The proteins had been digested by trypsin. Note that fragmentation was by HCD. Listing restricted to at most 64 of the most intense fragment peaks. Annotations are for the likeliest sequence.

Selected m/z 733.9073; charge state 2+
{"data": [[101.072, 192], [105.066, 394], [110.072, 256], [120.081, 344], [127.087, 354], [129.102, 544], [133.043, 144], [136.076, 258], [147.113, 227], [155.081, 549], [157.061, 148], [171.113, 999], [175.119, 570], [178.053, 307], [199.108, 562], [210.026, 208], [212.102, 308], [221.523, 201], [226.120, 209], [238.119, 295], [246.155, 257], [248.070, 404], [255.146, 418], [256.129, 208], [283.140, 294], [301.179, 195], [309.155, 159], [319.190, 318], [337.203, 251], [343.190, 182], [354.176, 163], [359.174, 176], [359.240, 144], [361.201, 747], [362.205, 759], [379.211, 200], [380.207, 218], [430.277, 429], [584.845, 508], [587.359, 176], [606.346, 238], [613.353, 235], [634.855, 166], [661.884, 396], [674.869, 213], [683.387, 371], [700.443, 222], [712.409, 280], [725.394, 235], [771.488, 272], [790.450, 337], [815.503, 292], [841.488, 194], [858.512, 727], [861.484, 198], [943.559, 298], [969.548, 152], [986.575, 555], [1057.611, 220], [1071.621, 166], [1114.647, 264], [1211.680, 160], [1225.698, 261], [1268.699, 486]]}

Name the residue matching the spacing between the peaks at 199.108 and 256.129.
Delta = 57.021; match: glycine (G) (residue mass 57.021).

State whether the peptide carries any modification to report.
Yes, the peptide has citrullination on R11.

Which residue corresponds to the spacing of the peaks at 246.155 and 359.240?
A residue mass of 113.084, that of leucine or isoleucine (L/I), matches the observed gap of 113.085.

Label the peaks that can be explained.
175.119 y1 +R; 246.155 y2 +A; 359.240 y3 +L; 430.277 y4 +A; 587.359 y5 +R[+0.9840]; 700.443 y6 +L; 771.488 y7 +A; 858.512 y8 +S; 986.575 y9 +Q; 1057.611 y10 +A; 1114.647 y11 +G; 1211.680 y12 +P; 606.346 y12++; 1268.699 y13 +G; 634.855 y13++; 683.387 y14++ +P; 199.108 b2 +TP; 256.129 b3 +G; 841.488 y8-NH3; 969.548 y9-NH3; 674.869 y14-NH3++; 238.119 b3-H2O; 171.113 a2; 725.394 parent-NH3++; 127.087 internal PG-CO; 155.081 internal PG; 212.102 internal GPG; 226.120 internal PGA; 283.140 internal GPGA; 309.155 internal PGPG; 354.176 internal PGAQ; 101.072 immonium Q

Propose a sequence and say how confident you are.
TPGPGAQSALR[+0.9840]ALAR
P(correct): 99%

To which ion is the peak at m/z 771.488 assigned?
m/z 771.488 represents y7, namely the last 7 residues (ALRALAR), charge 1+.

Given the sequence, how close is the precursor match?
From the calculated m/z, 733.9073, an error of -0.1 ppm follows.